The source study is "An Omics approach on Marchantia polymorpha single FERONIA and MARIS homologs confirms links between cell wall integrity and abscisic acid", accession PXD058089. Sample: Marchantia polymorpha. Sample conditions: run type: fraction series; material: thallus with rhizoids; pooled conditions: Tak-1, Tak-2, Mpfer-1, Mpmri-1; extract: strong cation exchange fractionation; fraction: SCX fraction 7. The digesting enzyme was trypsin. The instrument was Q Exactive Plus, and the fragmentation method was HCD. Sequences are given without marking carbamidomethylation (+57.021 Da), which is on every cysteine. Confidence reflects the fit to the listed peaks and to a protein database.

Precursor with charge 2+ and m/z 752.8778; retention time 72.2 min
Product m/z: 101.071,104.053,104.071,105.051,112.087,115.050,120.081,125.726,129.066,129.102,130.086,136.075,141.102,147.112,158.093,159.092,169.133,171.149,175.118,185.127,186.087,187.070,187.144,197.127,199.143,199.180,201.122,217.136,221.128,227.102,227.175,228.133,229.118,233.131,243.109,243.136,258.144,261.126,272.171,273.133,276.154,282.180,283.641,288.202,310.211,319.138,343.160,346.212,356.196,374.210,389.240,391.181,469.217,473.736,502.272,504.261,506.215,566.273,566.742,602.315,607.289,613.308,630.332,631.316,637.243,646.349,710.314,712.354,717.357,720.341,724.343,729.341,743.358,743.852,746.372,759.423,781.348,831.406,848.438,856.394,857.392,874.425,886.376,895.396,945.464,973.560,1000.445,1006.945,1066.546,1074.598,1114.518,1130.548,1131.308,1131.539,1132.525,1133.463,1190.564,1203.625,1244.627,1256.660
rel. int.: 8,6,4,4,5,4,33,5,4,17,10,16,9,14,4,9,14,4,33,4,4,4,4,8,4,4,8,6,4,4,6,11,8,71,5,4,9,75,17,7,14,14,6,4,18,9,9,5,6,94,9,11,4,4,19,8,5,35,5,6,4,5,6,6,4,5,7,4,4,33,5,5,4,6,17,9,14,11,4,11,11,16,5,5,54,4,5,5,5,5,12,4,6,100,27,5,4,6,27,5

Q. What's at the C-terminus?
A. Lysine, symbol K.

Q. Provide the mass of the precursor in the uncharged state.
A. The neutral mass is 1503.741 Da, from (m/z − 1.00728) × 2.

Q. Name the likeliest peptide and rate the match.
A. M(+15.99)LIWAQNQLDEK
Probability correct: 99%

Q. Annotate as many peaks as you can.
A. y1 at 147.11, y2 at 276.15, y3 at 391.18, y4 at 504.26, y6 at 746.37, y7 at 874.43, y8 at 945.46, y9 at 1131.54, y9++ at 566.27, y10 at 1244.63, b2 at 261.13, b3 at 374.21, b5 at 631.32, y1-H2O at 129.10, y1-NH3 at 130.09, y2-H2O at 258.14, y6-NH3 at 729.34, y7-NH3 at 857.39, y9-NH3 at 1114.52, b2-CH4SO at 197.13, b3-CH4SO at 310.21, b3-H2O at 356.20, b5-H2O at 613.31, b7-NH3 at 856.39, a2 at 233.13, a3 at 346.21, int. LI-CO at 199.18, int. LD-CO at 201.12, int. LI at 227.18, int. LD at 229.12, int. QN at 243.11, imm(Q) at 101.07, imm(M) at 104.05, imm(W) at 159.09

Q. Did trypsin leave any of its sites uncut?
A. No.

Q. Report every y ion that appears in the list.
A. y1, y2, y3, y4, y6, y7, y8, y9 and y10.

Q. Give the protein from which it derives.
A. CTLH domain-containing protein (Mp_6g15330, A0AAF6BSA6), residues 196 to 207; it is shared, with other genes numbering 1.

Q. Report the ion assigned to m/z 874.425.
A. That peak, m/z 874.425, is y7: the last 7 residues (QNQLDEK), charge 1+.